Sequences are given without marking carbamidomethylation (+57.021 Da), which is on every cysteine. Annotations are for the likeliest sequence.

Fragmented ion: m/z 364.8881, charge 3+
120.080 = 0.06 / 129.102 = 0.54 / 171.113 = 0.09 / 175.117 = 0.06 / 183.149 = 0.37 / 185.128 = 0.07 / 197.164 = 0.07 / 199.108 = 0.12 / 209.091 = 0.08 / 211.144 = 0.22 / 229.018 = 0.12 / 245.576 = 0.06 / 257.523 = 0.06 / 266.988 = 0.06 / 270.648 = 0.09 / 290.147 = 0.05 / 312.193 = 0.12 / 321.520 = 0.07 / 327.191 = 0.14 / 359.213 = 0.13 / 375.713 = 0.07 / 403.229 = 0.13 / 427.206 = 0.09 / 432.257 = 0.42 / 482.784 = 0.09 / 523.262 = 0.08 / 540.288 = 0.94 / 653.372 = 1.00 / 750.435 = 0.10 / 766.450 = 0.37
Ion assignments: int. TP-CO 171.113, int. PI-CO 183.149, int. TP 199.108, int. PI 211.144, y4²⁺ 270.648, int. TPI 312.193, y5²⁺ 327.191, prec-NH3³⁺ 359.213, y3 403.229, y7²⁺ 432.257, y8²⁺ 482.784, y4-NH3 523.262, y4 540.288, y5 653.372, y6 766.450
Best hit: KTPIIHRDL
Chance of being right: 99%
Modified residues: none
Theoretical neutral mass: 1091.6451 Da
Intensity explained: 73%
Bonds covered: 6 of 8
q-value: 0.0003
Residues whose order the peaks leave open: R7-L9

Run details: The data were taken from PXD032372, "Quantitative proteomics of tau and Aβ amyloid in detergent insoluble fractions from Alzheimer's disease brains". The sample material stems from Homo sapiens. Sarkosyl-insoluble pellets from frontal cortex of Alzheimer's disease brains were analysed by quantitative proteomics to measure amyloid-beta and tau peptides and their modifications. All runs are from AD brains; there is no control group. Conditions of this sample: material: frontal cortex; clinical group: Alzheimer's disease. Digestion of the proteins employed Lys-N. Tandem mass spectra were obtained on Orbitrap Eclipse by means of HCD fragmentation.